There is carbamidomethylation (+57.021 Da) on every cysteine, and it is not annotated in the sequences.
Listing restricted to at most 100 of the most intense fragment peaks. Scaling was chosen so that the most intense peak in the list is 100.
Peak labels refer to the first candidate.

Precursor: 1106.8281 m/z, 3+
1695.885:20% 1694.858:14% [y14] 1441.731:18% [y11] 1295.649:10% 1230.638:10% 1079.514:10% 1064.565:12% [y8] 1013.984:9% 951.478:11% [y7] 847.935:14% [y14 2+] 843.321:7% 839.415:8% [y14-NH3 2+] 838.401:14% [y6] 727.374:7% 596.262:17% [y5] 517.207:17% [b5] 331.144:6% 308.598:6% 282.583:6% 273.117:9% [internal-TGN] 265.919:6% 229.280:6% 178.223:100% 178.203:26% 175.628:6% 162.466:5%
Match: [Acetyl]-MTGNAGEWCLMESDPGVFTELIK[GG]GFGCR
Match probability: 0.90
Next best: nothing close
Modifications: acetylation on the N-terminus and a diglycine remnant of ubiquitin on K23 | Chemical formula: C142H216N38O46S4 | Monoisotopic mass: 3317.4614 Da | Precursor error: +0.3 ppm | Share of listed intensity explained: 36% | Bond coverage: 7 of 27 | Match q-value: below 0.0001 | Protein: Ubiquitin carboxyl-terminal hydrolase isozyme L5 (UCHL5, Q9Y5K5) | Precursor neutral mass: 3317.462 Da | Order not fixed by the main ion series: M1-A5, G6-D14, P15-V17, F18-E20, G24-R28

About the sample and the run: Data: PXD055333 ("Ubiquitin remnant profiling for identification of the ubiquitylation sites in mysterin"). Sample source (organism): Homo sapiens. Conditions of this sample: strain: HEK293T; material: cells; genotype: mysterin RING finger mutant (H4014N) overexpression; extract: K-ε-GG ubiquitin remnant peptide enrichment. Enzyme: trypsin. Fragment spectra were generated by HCD and measured on Orbitrap Fusion Lumos.